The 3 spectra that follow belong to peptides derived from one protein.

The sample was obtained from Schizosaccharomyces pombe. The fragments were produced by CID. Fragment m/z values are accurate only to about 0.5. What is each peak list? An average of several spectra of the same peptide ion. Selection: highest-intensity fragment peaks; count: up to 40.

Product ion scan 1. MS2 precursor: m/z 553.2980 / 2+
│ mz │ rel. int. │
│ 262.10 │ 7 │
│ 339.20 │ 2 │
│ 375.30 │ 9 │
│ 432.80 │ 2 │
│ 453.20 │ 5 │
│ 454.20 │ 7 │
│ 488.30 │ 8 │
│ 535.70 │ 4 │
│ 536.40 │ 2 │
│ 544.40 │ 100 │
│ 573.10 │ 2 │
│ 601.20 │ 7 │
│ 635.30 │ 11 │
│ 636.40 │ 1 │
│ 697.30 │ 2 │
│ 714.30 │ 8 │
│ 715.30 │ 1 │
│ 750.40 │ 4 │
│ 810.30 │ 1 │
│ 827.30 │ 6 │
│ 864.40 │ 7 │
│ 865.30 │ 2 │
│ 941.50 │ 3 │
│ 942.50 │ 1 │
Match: QLNDFLLDK [near certain]
Peak annotations: p-H2O^2+ (544.40), y5 (635.30), y3 (375.30), y4 (488.30), b6-NH3 (714.30), b5-NH3 (601.20), b4-NH3 (454.20), y7 (864.40), y2 (262.10), b7-NH3 (827.30), b4-H2O (453.20), y6 (750.40), b8-H2O (941.50), y7^2+ (432.80), b3-NH3 (339.20), y7 isotope (865.30), y5 isotope (636.40), b6-NH3 isotope (715.30)

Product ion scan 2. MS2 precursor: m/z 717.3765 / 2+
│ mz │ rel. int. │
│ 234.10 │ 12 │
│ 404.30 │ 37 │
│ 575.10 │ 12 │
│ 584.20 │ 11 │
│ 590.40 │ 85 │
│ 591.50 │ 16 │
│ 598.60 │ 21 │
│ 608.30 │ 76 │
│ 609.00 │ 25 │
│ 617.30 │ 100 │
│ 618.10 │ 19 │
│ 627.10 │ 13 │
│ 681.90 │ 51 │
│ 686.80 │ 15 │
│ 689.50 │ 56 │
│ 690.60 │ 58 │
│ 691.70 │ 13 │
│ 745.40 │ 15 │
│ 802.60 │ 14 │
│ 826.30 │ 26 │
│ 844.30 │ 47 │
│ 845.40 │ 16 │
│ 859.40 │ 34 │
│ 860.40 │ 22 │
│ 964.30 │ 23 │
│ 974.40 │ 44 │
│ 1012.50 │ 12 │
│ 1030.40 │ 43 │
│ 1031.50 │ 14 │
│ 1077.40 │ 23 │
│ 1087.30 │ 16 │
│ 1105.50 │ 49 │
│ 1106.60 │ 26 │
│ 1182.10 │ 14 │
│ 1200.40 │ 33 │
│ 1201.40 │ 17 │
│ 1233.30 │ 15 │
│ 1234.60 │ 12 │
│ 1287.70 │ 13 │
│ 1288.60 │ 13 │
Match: SIQMDGLVWGLSK [near certain]
Peak annotations: y11^2+ (617.30), y5 (590.40), y6 (689.50), y10 (1105.50), b8 (844.30), y9 (974.40), b9 (1030.40), y4 (404.30), y8 (859.40), b11 (1200.40), b8-H2O (826.30), y10 isotope (1106.60), y8 isotope (860.40), b11 isotope (1201.40), b10 (1087.30), y5 isotope (591.50), b8 isotope (845.40), b7 (745.40), y11 (1233.30), b9 isotope (1031.50), y7 (802.60), b12 (1287.70), b5 (575.10), b9-H2O (1012.50), y2 (234.10)

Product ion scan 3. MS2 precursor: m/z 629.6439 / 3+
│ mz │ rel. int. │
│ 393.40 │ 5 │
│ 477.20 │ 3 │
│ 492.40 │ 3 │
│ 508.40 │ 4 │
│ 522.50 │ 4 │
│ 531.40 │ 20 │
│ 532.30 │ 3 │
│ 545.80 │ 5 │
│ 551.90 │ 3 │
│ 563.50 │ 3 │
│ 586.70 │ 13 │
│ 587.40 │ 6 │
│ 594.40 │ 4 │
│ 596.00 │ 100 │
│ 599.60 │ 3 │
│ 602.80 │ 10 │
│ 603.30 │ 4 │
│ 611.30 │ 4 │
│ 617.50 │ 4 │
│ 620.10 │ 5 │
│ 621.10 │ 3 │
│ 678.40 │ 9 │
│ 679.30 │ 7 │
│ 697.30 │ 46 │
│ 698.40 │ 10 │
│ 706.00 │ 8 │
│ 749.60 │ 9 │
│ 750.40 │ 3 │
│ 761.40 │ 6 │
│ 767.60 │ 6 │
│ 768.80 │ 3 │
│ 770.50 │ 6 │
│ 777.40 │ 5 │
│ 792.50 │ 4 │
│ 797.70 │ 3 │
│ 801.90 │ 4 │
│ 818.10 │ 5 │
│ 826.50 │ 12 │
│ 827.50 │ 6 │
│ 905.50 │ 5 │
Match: SFIEGYEPSQADAVVFK [near certain]
Peak annotations: y11^2+ (596.00), b6 (697.30), y10^2+ (531.40), b7 (826.50), y7 (749.60), y6 (678.40), y13^2+ (706.00), y14^2+ (770.50), b7 isotope (827.50), y3 (393.40), b4 (477.20), y5 (563.50), y4 (492.40), y7 isotope (750.40)

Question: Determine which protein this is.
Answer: Elongation factor 1-beta (tef5, O74173).

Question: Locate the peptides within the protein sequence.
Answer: QLNDFLLDK (14-22), SFIEGYEPSQADAVVFK (23-39), SIQMDGLVWGLSK (153-165).

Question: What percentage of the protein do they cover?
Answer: 39/214 residues (18%).